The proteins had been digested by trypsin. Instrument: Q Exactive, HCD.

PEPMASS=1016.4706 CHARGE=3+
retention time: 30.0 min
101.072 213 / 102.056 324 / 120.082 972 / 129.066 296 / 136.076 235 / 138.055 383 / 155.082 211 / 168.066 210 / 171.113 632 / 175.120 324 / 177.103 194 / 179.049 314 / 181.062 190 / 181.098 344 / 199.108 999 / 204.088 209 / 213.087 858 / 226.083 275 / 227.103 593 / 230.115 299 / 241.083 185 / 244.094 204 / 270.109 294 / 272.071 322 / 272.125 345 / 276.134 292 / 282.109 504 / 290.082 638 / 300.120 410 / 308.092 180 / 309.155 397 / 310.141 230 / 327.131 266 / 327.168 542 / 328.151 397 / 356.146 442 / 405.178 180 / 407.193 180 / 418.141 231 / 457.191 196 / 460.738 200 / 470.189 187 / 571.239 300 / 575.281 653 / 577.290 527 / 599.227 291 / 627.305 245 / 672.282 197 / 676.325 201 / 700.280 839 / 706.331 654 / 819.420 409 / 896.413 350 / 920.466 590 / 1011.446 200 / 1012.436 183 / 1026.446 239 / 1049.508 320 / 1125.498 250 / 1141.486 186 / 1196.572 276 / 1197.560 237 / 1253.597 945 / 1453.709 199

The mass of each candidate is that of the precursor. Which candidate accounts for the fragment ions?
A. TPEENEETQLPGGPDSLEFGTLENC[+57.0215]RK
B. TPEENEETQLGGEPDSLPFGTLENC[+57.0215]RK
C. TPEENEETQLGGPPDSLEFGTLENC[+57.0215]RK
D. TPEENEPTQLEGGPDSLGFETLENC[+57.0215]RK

TPEENEPTQLEGGPDSLGFETLENC[+57.0215]RK (D). Looking at matched b and y ions, we get 13 for A, 10 for B, 13 for C and 16 for D.

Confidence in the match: 99%
Fragment annotation:
mz,ion
577.290,y4
706.331,y5
819.420,y6
920.466,y7
460.738,y7 2+
1049.508,y8
1196.572,y9
1253.597,y10
627.305,y10 2+
1453.709,y12
199.108,b2
328.151,b3
457.191,b4
571.239,b5
700.280,b6
1026.446,b9
181.098,b2-H2O
310.141,b3-H2O
171.113,a2
672.282,a6
155.082,internal GP
213.087,internal PD
226.083,internal EN-H2O
227.103,internal PE
230.115,internal TQ
244.094,internal EN
270.109,internal GPD
282.109,internal PDS-H2O
300.120,internal PDS
309.155,internal PTQ-H2O
327.131,internal GGPD
327.168,internal PTQ
356.146,internal PEE
470.189,internal PEEN
101.072,Imm-Q
102.056,Imm-E
120.082,Imm-F